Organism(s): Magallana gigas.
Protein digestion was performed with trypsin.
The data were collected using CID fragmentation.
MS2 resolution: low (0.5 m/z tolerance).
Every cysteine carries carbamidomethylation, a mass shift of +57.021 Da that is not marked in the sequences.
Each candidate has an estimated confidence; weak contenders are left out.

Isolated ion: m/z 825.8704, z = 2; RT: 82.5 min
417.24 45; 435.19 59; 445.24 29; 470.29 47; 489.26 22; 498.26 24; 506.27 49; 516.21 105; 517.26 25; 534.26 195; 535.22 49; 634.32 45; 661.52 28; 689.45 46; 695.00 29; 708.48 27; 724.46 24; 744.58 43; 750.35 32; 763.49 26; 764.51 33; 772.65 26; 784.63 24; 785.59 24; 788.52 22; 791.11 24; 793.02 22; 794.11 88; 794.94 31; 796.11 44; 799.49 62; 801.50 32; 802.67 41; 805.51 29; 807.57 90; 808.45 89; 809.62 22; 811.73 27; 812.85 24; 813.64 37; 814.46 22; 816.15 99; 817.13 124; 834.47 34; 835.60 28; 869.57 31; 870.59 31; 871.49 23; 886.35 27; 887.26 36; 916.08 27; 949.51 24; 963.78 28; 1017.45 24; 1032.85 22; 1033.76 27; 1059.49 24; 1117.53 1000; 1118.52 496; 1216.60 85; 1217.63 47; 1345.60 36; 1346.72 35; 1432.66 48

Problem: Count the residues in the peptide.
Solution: The peptide is 15 residues long.

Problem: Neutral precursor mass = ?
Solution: 1649.726 Da, which is the difference m/z − 1.00728 multiplied by 2.

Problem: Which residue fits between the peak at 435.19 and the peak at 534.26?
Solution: Subtraction gives 99.07, which matches the residue mass of valine (V) (99.07).

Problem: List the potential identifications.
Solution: M(+15.99)ASEVPADSLGDEWK (0.99)

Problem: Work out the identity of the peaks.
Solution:
634.32,y5
834.47,y7
949.51,y8
1117.53,y10
1216.60,y11
1345.60,y12
1432.66,y13
435.19,b4
534.26,b5
1017.45,b10
445.24,y3-NH3
417.24,b4-H2O
516.21,b5-H2O
886.35,b9-H2O
506.27,a5
817.13,precursor-H2O^2+
535.22,b5 isotope
1118.52,y10 isotope
1217.63,y11 isotope
1346.72,y12 isotope